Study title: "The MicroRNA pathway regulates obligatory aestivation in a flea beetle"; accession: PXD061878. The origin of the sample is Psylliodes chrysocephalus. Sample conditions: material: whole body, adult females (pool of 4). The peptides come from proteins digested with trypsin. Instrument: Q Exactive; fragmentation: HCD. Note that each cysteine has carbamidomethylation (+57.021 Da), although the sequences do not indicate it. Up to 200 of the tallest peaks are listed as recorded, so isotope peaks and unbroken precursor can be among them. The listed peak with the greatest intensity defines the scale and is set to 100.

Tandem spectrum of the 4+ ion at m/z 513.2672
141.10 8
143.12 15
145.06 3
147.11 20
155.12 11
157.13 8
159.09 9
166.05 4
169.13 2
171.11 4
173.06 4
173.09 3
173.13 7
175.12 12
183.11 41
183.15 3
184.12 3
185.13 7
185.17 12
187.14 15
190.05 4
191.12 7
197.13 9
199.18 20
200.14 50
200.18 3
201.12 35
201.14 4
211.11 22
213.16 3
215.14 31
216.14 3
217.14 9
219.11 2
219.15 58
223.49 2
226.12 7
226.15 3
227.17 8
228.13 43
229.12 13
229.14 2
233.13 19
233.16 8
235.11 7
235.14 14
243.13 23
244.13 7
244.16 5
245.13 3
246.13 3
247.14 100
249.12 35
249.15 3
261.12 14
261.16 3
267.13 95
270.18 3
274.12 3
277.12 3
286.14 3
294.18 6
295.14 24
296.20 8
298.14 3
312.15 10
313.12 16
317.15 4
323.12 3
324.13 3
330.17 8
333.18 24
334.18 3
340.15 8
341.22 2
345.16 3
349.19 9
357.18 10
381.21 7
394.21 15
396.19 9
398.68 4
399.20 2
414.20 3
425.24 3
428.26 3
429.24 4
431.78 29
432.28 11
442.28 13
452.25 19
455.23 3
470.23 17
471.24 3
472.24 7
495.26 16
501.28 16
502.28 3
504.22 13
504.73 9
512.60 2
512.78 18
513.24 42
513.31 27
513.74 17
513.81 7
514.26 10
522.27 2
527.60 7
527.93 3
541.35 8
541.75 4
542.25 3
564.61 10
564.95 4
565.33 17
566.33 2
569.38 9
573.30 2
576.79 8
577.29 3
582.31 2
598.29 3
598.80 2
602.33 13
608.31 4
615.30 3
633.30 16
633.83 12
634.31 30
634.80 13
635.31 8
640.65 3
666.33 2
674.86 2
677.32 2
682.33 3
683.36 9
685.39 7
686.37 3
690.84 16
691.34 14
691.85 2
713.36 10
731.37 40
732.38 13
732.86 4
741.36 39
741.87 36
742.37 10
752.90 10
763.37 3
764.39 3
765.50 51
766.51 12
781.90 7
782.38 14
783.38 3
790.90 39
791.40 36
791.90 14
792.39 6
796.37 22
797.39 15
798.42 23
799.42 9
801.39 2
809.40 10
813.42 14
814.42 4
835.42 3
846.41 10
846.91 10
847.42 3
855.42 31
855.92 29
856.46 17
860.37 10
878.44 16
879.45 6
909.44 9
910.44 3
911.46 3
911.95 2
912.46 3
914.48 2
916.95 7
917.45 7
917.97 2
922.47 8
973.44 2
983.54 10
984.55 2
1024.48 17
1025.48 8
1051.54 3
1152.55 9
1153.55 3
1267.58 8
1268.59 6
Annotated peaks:
y1	147.11
y3	333.18
y4	470.23
y5	633.30
y5^2+	317.15
y6	796.37
y6^2+	398.68
y7	909.44
y7^2+	455.23
y8	1024.48
y9	1152.55
y9^2+	576.79
y10	1267.58
y10^2+	634.31
y11^2+	690.84
y12^2+	741.36
y13^3+	527.60
y14^2+	855.42
y15^2+	911.95
y15^3+	608.31
b2	228.13
b3	341.22
b13^2+	790.90
b14^3+	573.30
y8-NH3^2+	504.22
y11-NH3^2+	682.33
y12-NH3^2+	732.86
y13-NH3^2+	782.38
y14-H2O^2+	846.41
b2-NH3	211.11
b4-H2O	452.25
b13-H2O^2+	781.90
a2	200.14
HGE internal	324.13
NLE internal	357.18
LDKD internal	472.24
a2 iso1	201.14
b2 iso1	229.14
y3 iso1	334.18
y4 iso1	471.24
y8-NH3^2+ iso1	504.73
y13^3+ iso1	527.93
y9^2+ iso1	577.29
y11^2+ iso1	691.34
y12^2+ iso1	741.87
y12^2+ iso2	742.37
b13^2+ iso1	791.40
b13^2+ iso2	791.90
y14-H2O^2+ iso1	846.91
y14-H2O^2+ iso2	847.42
y14^2+ iso1	855.92
y7 iso1	910.44
y8 iso1	1025.48
y9 iso1	1153.55
y10 iso1	1268.59
ID: INLEVTLDKDIYYHGEK
How sure: confident, 99%
Not ruled out: none in contention
Calculated monoisotopic mass: 2049.0419 Da; Mass error: -1.1 ppm; Explained intensity: 32%; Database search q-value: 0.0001; From protein: Phosrestin-1 (PSYICH_LOCUS2161, A0A9P0CH19); Neutral mass: 2049.040 Da